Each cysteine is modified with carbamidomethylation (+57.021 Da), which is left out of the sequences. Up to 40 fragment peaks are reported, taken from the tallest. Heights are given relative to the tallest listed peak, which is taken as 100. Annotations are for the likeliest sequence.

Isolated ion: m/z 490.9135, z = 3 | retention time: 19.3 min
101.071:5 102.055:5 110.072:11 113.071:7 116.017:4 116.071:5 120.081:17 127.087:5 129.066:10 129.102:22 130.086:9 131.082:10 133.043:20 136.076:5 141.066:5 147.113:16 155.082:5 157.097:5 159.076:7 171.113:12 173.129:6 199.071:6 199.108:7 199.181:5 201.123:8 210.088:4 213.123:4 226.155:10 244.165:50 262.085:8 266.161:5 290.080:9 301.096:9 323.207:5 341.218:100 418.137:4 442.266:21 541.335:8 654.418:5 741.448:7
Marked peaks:
147.113 y1
244.165 y2
341.218 y3
171.113 y3 2+
442.266 y4
541.335 y5
654.418 y6
741.448 y7
159.076 b2
129.102 y1-H2O
130.086 y1-NH3
226.155 y2-H2O
323.207 y3-H2O
213.123 y4-NH3 2+
141.066 b2-H2O
301.096 b3-H2O
131.082 a2
127.087 int GP-CO
155.082 int GP
173.129 int SI-CO
199.108 int TP
201.123 int SI
262.085 int TC
290.080 int CE
418.137 int CEQ
101.071 imm Q
102.055 imm E
133.043 imm C(cam)
Shortlist:
* GTCEQGPSIVTPPK, 0.99
Share of listed intensity explained: 82% | Organism: Homo sapiens

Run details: The analysed material came from Homo sapiens. Proteome profiling of primary human endothelial cells and fibroblasts activated with interleukin 1-beta, fractionated into secreted, cytoplasmic and nuclear proteins, to define cell type-specific inflammatory signatures. This dataset holds the secreted proteins (supernatant) of stimulated dermal fibroblasts, three biological replicates each injected twice. Digestion of the proteins employed trypsin. Dissociation method: HCD.